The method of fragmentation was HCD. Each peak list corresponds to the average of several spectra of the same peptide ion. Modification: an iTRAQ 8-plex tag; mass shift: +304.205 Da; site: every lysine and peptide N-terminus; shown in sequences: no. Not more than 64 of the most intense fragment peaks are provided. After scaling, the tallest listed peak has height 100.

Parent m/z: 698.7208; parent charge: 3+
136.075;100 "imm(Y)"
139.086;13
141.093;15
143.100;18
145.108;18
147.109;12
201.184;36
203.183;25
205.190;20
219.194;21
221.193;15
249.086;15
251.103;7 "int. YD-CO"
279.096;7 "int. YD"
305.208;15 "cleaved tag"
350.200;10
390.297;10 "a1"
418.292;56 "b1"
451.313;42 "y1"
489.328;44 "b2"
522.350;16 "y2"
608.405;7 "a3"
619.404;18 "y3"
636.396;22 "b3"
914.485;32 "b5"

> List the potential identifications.
* LAFYDYIGNNPAK [99%]

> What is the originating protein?
Photosystem II CP47 reaction center protein (psbB, P56777), residues 309 to 321.

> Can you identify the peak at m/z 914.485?
The peak at m/z 914.485 is the ion b5, which here means the first 5 residues (LAFYD), charge 1+.